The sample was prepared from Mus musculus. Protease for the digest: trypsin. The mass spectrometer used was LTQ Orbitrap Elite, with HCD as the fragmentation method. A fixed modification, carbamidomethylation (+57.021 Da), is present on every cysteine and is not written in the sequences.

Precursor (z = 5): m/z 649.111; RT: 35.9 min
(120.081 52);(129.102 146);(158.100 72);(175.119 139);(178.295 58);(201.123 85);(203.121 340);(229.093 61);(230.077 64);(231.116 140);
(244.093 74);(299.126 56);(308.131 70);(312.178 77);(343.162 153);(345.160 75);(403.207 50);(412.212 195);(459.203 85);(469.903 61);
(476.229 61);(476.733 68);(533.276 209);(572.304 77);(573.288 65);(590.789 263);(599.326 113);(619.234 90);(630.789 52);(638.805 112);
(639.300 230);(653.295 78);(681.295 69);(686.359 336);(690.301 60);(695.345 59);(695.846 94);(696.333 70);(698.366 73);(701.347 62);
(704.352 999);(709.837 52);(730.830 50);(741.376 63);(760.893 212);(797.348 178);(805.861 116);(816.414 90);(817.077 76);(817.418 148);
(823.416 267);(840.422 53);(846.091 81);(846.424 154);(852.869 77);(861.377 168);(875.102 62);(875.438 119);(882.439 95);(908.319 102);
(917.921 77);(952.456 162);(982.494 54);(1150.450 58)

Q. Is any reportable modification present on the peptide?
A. No, there is none to report.

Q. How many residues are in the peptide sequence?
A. Length: 28 residues.

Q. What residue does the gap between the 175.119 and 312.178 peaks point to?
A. Gap 137.059: histidine (H), residue mass 137.059.

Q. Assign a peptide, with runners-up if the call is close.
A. MVNNCSSDLEKTVDQLINDLEHSSSIHR, confident

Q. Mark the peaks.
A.
175.119 → y1
201.123 → int TV
203.121 → a2
229.093 → int NN
230.077 → int ND
231.116 → b2
244.093 → int DQ
312.178 → y2
343.162 → int VDQ
345.160 → b3
403.207 → y7-H2O²⁺
412.212 → y7²⁺
459.203 → b4
469.903 → y12³⁺
476.733 → y8²⁺
533.276 → y9²⁺
590.789 → y10²⁺
599.326 → y5
619.234 → b5
638.805 → y11-H2O²⁺
639.300 → y11-NH3²⁺
681.295 → b12-H2O²⁺
686.359 → y6
690.301 → b12²⁺
695.345 → y12-H2O²⁺
695.846 → y12-H2O²⁺ isotope
704.352 → y12²⁺
730.830 → b13-H2O²⁺
760.893 → y13²⁺
797.348 → b14²⁺
816.414 → y14-NH3²⁺
817.077 → y21³⁺
817.418 → y21³⁺ isotope
823.416 → y7
846.091 → y22³⁺
846.424 → y22³⁺ isotope
852.869 → b15-NH3²⁺
861.377 → b15²⁺
875.102 → y23³⁺
875.438 → y23³⁺ isotope
882.439 → y15²⁺
908.319 → b8
917.921 → b16²⁺
952.456 → y8
982.494 → y17²⁺
1150.450 → b10